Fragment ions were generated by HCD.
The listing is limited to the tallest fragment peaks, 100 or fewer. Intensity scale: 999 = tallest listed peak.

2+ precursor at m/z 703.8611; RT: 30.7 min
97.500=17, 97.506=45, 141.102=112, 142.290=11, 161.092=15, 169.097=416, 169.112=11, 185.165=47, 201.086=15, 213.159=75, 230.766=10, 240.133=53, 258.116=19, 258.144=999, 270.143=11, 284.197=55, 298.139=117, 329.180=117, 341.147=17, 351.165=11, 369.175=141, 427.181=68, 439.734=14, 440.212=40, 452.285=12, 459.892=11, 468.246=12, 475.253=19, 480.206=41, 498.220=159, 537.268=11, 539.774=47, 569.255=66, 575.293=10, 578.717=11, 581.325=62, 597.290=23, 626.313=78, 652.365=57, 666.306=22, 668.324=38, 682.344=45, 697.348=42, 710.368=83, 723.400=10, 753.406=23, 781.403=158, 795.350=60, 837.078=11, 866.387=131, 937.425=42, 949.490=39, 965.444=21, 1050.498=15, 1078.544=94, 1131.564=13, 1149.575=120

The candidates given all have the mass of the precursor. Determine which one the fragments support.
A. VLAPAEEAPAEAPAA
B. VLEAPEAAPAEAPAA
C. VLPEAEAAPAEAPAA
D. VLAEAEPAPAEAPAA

Candidate A.

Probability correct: 0.99
Labelled peaks: y3 (258.144), internal-AP (169.097), internal-PAEEA (498.220), b8 (781.403), internal-APAE (369.175), b12 (1149.575), y4 (329.180), internal-PAE (298.139), internal-AP-CO (141.102), b11 (1078.544), b7 (710.368), y7 (626.313), b2 (213.159), internal-PAEE (427.181), b6 (581.325), b3 (284.197), y3-H2O (240.133), a2 (185.165), y8 (697.348), y10-H2O (937.425), y5-H2O (440.212), b10 (949.490), a8 (753.406), y2 (161.092), internal-AE (201.086), b12-H2O (1131.564), b5 (452.285), internal-PAEAPA (537.268)